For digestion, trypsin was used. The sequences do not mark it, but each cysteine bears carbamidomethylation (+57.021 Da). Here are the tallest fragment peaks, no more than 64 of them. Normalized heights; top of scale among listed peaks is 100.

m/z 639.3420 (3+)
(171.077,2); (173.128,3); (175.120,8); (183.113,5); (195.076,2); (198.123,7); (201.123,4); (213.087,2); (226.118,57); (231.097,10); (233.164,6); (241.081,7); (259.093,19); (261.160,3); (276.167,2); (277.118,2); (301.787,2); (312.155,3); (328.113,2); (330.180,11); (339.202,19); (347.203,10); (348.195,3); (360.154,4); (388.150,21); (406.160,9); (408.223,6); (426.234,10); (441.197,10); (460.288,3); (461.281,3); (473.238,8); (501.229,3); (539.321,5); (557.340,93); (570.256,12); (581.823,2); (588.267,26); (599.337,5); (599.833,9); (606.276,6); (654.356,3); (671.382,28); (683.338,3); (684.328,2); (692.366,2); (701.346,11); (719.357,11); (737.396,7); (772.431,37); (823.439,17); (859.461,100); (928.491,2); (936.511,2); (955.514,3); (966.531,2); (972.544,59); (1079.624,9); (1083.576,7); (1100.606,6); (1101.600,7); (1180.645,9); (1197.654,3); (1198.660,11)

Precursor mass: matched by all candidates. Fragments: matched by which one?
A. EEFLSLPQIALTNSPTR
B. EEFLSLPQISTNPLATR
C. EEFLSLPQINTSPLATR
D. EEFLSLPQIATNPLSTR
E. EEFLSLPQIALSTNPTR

Answer: B
b and y ions that find a matching peak: 11 for A, 16 for B, 14 for C, 11 for D and 11 for E.

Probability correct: 99%
Interpreted peaks:
173.128	int(LS-CO)
175.120	y1
183.113	int(LS-H2O)
198.123	int(PQ-CO)
201.123	int(LS)
226.118	int(PQ)
231.097	a2
233.164	int(FL-CO)
241.081	b2-H2O
259.093	b2
261.160	int(FL)
276.167	y2
277.118	int(EF)
330.180	y3-NH3
339.202	int(LPQ)
347.203	y3
388.150	b3-H2O
406.160	b3
426.234	int(SLPQ)
460.288	y4
501.229	b4-H2O
557.340	y5
588.267	b5-H2O
599.337	y11++
606.276	b5
654.356	y6-NH3
671.382	y6
701.346	b6-H2O
719.357	b6
772.431	y7
859.461	y8
955.514	y9-NH3
972.544	y9
1083.576	y10-NH3
1100.606	y10
1197.654	y11